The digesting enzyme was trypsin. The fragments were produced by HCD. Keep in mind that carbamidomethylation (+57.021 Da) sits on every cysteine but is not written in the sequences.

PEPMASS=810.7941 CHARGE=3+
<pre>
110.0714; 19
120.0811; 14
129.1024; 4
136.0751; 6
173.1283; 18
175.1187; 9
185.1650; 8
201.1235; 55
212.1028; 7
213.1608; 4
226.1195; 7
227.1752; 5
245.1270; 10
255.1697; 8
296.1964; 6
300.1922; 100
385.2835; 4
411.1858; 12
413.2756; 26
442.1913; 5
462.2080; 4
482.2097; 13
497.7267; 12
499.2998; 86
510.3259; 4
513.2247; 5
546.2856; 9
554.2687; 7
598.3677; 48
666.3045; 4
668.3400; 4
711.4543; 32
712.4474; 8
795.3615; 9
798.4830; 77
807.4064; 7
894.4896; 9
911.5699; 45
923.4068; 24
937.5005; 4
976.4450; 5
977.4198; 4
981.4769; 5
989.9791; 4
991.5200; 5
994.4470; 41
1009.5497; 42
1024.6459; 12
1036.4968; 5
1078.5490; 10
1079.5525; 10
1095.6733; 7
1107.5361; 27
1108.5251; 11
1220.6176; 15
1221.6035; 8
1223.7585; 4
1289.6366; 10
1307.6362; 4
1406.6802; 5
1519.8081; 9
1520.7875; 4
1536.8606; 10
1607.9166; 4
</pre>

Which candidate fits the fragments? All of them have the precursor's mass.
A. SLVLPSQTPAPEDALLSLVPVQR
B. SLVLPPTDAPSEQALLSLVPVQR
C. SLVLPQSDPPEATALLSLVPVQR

Result: B, SLVLPPTDAPSEQALLSLVPVQR. In terms of matched b and y ions, the counts are 14 for A, 18 for B and 15 for C.

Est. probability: 99%
Identified fragments:
y(1) 175.12
y(4) 499.30
y(5) 598.37
y(6) 711.45
y(7) 798.48
y(8) 911.57
y(9) 1024.65
y(10) 1095.67
y(11) 1223.76
y(14) 1536.86
y(15) 1607.92
y(19)^2 1009.55
b(2) 201.12
b(3) 300.19
b(4) 413.28
b(5) 510.33
b(9) 894.49
b(15) 1519.81
a(2) 173.13
a(4) 385.28
int. LV-CO 185.17
int. LV 213.16
int. LL 227.18
int. VPV 296.20
int. PPTD 411.19
int. PSEQ 442.19